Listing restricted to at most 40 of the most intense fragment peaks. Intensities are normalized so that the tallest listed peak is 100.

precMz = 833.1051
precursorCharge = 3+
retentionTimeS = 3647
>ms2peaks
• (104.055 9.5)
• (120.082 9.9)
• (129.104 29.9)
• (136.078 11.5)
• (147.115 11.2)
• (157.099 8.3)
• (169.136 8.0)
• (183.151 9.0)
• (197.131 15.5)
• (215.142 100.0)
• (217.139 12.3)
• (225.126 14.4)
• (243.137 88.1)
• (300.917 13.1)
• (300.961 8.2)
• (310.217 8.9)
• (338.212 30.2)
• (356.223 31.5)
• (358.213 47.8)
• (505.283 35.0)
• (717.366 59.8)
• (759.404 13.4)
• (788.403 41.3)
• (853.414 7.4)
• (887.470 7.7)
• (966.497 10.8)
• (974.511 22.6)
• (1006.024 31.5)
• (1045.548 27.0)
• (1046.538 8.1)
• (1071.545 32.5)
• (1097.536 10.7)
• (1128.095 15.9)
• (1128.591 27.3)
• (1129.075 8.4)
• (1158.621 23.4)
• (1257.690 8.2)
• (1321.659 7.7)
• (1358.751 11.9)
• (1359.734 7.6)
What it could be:
  EIIMGDTEIHTVLASVAPDFPNK - high, 99%
Molecular formula: C111H177N27O36S
Calculated mass: 2496.2570 Da
Precursor error: +14.6 ppm
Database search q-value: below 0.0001
From protein: HD domain-containing protein (KII88_07120, A0AB35G0I7)
Location: 131-153
Observed mass: 2496.293 Da
Peaks accounted for: imm(M) at 104.055; imm(F) at 120.082; y1-H2O at 129.104; y1 at 147.115; a2 at 215.142; b2-H2O at 225.126; b2 at 243.137; b3-H2O at 338.212; b3 at 356.223; y3 at 358.213; y4 at 505.283; y6 at 717.366; y7 at 788.403; y8 at 887.470; y9 at 974.511; y19²⁺ at 1006.024; y10 at 1045.548; y20²⁺ at 1071.545; y21²⁺ at 1128.095; y21²⁺ 13C at 1128.591; y11 at 1158.621; y12 at 1257.690; b12-H2O at 1321.659; y13 at 1358.751

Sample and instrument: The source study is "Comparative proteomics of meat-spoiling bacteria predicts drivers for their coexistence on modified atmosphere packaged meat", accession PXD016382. Digestion: trypsin. Spectra were acquired by HCD fragmentation; the instrument was Q Exactive HF-X.